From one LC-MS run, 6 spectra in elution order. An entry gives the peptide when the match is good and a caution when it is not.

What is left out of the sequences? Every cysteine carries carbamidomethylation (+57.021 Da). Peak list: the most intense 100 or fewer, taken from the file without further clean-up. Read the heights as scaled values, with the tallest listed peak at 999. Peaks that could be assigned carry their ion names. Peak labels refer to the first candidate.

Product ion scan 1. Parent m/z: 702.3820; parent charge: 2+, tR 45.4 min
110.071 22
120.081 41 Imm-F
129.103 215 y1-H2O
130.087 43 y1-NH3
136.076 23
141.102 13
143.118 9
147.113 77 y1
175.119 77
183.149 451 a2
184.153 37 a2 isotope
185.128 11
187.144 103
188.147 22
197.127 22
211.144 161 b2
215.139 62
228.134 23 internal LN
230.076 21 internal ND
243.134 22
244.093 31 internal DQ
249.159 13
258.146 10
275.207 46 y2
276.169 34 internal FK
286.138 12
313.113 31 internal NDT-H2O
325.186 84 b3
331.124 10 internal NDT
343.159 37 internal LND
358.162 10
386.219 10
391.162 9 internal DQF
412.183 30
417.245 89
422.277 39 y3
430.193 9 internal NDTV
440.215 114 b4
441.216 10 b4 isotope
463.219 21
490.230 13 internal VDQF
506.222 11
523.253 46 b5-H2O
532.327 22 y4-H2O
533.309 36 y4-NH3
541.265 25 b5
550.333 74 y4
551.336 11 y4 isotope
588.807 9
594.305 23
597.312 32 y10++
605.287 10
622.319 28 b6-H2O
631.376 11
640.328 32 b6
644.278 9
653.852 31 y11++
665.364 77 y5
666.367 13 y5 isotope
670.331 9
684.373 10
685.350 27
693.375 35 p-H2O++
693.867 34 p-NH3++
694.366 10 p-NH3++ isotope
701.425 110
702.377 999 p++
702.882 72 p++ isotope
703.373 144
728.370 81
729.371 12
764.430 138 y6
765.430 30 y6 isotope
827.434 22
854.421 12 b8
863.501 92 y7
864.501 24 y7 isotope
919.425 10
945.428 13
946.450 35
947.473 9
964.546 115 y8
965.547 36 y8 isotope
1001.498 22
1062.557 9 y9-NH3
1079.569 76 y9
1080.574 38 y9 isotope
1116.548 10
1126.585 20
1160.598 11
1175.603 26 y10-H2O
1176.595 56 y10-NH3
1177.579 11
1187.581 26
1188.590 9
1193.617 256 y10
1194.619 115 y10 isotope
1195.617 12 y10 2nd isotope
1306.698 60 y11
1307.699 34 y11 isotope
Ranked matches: {"PLNDTVVDQFKK": 0.99}
Modifications: none | Neutral mass: 1402.749 Da

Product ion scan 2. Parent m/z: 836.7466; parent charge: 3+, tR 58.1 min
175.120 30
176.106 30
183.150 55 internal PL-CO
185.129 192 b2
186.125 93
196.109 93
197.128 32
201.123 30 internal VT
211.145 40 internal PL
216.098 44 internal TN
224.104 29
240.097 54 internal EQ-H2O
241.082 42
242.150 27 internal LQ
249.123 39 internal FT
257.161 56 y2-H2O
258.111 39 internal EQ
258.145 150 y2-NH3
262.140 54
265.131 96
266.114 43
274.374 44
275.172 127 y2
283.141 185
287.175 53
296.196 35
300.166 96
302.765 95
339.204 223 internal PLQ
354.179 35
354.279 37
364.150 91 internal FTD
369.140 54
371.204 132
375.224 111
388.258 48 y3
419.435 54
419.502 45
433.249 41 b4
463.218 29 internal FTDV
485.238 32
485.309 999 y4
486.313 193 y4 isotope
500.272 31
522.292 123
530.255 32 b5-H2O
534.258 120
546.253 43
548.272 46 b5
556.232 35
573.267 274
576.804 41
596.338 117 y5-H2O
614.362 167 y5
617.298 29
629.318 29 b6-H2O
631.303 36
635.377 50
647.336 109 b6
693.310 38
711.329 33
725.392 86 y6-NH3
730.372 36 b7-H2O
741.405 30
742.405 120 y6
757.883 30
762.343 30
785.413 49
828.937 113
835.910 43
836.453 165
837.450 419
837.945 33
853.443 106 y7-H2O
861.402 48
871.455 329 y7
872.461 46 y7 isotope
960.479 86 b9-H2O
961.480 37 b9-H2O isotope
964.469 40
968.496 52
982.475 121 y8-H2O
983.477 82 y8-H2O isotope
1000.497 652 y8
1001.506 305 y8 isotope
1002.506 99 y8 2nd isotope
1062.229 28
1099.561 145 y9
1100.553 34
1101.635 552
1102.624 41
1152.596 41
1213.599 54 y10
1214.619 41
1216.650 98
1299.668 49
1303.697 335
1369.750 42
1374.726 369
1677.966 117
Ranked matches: {"IAFTDVTETTTNNVEEQEPLQK with an M+1 precursor": 0.98}
Modifications: none | Protein: Lon protease homolog, mitochondrial (Lon, Q7KUT2) | Organism: Drosophila melanogaster | Neutral mass: 2507.218 Da (M+1 peak)

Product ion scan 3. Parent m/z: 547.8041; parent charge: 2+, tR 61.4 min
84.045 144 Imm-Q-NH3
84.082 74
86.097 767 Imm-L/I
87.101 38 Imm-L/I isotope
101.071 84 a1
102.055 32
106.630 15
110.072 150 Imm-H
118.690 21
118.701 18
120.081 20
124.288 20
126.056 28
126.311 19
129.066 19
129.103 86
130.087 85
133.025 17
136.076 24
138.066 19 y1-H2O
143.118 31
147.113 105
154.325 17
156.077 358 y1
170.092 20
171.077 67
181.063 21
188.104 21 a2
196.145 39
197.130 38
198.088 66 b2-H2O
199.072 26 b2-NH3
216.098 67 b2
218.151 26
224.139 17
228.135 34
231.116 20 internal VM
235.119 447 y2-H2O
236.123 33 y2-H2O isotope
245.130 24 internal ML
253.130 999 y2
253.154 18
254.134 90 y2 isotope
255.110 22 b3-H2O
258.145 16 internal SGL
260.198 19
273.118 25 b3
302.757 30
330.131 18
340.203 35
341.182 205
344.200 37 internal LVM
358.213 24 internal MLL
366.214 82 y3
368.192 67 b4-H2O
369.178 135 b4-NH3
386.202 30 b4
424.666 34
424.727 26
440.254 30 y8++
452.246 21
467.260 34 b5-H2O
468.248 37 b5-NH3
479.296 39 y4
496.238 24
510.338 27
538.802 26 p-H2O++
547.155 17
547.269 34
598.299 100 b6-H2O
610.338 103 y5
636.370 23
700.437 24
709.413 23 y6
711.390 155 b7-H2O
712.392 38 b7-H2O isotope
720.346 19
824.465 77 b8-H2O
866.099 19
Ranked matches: {"QSGLVMLLPH": 0.99}
Modifications: none | Protein: 2-oxoglutarate dehydrogenase, mitochondrial (Ogdh1, A8JNU6) | Organism: Drosophila melanogaster | Neutral mass: 1093.594 Da

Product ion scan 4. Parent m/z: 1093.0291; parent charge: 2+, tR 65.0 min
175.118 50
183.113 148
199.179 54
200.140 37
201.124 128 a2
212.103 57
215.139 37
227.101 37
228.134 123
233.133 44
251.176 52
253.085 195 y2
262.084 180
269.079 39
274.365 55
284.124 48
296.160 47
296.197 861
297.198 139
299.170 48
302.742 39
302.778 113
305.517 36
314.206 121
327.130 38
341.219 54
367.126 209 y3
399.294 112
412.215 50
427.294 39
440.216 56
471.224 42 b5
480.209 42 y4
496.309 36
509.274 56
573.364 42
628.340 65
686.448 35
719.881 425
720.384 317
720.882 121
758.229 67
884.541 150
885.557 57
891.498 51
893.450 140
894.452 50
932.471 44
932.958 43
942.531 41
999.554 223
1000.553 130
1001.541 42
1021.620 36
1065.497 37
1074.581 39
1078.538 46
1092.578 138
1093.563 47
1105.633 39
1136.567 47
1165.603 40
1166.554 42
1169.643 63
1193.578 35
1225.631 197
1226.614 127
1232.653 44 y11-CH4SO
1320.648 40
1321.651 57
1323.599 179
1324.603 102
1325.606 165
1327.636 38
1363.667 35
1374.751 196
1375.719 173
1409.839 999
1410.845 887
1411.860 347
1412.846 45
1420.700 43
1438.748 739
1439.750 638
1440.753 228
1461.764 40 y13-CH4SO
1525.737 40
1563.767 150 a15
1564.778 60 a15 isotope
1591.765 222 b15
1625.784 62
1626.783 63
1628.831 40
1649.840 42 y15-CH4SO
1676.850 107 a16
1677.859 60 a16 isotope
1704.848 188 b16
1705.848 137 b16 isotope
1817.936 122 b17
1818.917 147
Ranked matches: {"DLGGQSTTQDFTRAIILNM(ox)S with an M+1 precursor": 0.70}
Neutral mass: 2184.044 Da (M+1 peak)

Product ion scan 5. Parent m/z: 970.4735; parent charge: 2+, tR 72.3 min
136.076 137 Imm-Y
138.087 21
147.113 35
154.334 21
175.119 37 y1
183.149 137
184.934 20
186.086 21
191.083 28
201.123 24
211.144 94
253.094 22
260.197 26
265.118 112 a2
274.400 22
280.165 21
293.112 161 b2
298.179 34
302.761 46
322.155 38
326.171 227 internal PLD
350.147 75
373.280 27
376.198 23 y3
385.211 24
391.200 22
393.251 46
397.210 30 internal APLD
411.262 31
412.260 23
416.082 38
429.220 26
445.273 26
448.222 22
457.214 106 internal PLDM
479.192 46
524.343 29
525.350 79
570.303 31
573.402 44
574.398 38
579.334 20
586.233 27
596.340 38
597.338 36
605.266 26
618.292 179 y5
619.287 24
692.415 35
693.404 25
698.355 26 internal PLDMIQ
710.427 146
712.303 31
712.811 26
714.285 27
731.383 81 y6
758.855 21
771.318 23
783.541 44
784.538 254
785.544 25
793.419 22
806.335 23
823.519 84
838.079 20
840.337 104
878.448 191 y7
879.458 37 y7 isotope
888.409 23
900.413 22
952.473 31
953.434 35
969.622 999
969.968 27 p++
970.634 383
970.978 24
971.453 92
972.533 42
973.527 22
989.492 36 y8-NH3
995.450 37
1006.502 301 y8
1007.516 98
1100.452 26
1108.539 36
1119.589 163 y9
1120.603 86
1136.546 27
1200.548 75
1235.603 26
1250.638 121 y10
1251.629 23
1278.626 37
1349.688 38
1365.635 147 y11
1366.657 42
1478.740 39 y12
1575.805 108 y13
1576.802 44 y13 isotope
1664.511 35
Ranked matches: {"YEAPLDMIQFINQSNR with an M+1 precursor": 0.99}
Modifications: none | Protein: GH20023p (Dmel\CG13458, Q9VUL2) | Organism: Drosophila melanogaster | Neutral mass: 1938.932 Da (M+1 peak)

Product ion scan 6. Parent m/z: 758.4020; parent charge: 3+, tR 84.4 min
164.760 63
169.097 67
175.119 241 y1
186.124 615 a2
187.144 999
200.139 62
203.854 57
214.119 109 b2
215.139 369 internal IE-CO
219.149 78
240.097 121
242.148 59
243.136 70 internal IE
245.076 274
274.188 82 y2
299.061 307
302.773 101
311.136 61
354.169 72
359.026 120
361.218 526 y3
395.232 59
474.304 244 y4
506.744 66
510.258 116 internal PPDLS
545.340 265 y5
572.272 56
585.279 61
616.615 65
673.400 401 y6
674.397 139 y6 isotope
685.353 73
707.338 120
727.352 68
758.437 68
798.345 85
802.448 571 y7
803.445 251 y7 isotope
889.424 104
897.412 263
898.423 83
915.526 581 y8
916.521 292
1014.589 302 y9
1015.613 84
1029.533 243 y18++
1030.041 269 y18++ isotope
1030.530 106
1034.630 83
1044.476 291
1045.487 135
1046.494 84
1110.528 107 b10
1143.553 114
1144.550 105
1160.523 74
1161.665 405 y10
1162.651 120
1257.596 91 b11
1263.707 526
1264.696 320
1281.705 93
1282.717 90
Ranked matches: {"NVPPDLSQCVFVIEQALSVR with an M+2 precursor": 0.99}
Modifications: only the fixed ones | Protein: Ryanodine receptor (RyR, Q24498) | Organism: Drosophila melanogaster | Neutral mass: 2272.184 Da (M+2 peak)

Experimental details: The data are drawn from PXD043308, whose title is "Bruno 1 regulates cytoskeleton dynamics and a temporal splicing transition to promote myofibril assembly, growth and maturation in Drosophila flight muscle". Sampled organism(s): Drosophila melanogaster. The study examines how the CELF family RNA-binding protein Bruno 1 (Bru1) controls myofibril assembly, growth and maturation and a developmental splicing transition in Drosophila indirect flight muscle. Whole-proteome label-free mass spectrometry compared control (w1118) and bru1 mutant (bru1M2) flight muscle at 72 h after puparium formation and in 1-day adults, with 4 biological replicates per genotype, alongside mRNA-Seq. Sample conditions: material: flight muscle. Digested with trypsin. Peptides were fragmented with HCD and the spectra were recorded on Q Exactive HF.